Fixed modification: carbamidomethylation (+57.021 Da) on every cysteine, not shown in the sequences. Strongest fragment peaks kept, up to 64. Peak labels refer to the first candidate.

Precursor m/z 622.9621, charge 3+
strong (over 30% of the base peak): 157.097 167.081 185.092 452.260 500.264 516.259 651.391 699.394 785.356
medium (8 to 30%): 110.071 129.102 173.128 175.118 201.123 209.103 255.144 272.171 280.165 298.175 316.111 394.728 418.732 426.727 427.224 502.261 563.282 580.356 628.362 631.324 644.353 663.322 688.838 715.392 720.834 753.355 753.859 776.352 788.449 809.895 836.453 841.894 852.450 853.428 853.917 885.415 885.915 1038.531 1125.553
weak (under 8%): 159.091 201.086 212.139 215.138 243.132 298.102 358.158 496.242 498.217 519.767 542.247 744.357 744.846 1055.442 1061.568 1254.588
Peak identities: 175.118 is y1, 272.171 is y2, 516.259 is y4, 644.353 is y5, 715.392 is y6, 852.450 is y7, 426.727 is y7(2+), 1038.531 is y8, 519.767 is y8(2+), 1125.553 is y9, 563.282 is y9(2+), 663.322 is y11(2+), 720.834 is y12(2+), 785.356 is y13(2+), 841.894 is y14(2+), 885.415 is y15(2+), 185.092 is b2, 298.175 is b3, 542.247 is b5, 255.144 is y2-NH3, 452.260 is y4-CH4SO, 580.356 is y5-CH4SO, 651.391 is y6-CH4SO, 788.449 is y7-CH4SO, 394.728 is y7-CH4SO(2+), 631.324 is y11-CH4SO(2+), 688.838 is y12-CH4SO(2+), 753.355 is y13-CH4SO(2+), 776.352 is y13-H2O(2+), 809.895 is y14-CH4SO(2+), 167.081 is b2-H2O, 280.165 is b3-H2O, 157.097 is a2, 173.128 is SI-CO internal, 201.086 is AE internal, 201.123 is SI internal, 209.103 is HA internal, 215.138 is IE-CO internal, 243.132 is IE internal, 298.102 is EDA-H2O internal, 316.111 is EDA internal, 358.158 is IED internal, 110.071 is imm(H), 159.091 is imm(W), 753.859 is y13-CH4SO(2+) isotope, 885.915 is y15(2+) isotope
Peptide: PSIEDAESWHAKPM(+15.99)PR, probability 98%
Molecular formula: C81H123N23O26S | Monoisotopic mass: 1865.8730 Da | Cleavages seen: 13 of 15 | Source protein: Transketolase-like protein 1 (TKTL1, P51854) | Location: 223-238

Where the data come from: Organism: Homo sapiens. The experiment used HCD for fragmentation.